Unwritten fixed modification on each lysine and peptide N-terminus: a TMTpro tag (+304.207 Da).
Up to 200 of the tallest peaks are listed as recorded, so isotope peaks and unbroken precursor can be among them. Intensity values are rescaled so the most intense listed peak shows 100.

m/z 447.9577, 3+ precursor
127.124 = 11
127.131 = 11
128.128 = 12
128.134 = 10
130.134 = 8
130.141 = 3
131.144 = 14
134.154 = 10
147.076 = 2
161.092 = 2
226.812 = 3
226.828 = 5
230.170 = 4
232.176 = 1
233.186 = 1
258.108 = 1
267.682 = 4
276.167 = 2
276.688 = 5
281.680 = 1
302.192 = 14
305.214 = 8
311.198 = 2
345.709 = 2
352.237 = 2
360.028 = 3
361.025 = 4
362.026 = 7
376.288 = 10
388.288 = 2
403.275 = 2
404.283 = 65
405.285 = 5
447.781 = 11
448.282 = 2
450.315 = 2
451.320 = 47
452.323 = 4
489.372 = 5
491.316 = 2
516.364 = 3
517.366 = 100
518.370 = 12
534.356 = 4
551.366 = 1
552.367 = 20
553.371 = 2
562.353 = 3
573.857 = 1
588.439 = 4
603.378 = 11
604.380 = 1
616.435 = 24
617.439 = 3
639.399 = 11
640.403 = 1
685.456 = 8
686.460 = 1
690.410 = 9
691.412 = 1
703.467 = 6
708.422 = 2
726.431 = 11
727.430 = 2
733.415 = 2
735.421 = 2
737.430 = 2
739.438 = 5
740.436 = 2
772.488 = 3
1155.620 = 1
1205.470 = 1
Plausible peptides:
1. VLVSSTK: very high
Formula: C48[13C]14H110N10[15N]4O17
Intensity explained: 79%
Bond coverage: 6 of 6
Order not fixed by the main ion series: none
Fragment matches:
127.124 reporter
127.131 reporter
128.128 reporter
128.134 reporter
130.134 reporter
130.141 reporter
131.144 reporter
134.154 reporter
267.682 y2-H2O++
276.688 y2++
305.214 cleaved tag
311.198 y3-H2O++
376.288 a1
404.283 b1
405.285 b1 isotope
451.320 y1
452.323 y1 isotope
489.372 a2
517.366 b2
518.370 b2 isotope
534.356 y2-H2O
552.367 y2
553.371 y2 isotope
588.439 a3
616.435 b3
617.439 b3 isotope
639.399 y3
640.403 y3 isotope
685.456 b4-H2O
686.460 b4-H2O isotope
703.467 b4
708.422 y4-H2O
726.431 y4
727.430 y4 isotope
772.488 b5-H2O

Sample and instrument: The protein sample was treated with trypsin for digestion. Acquisition was done on Orbitrap Fusion Lumos.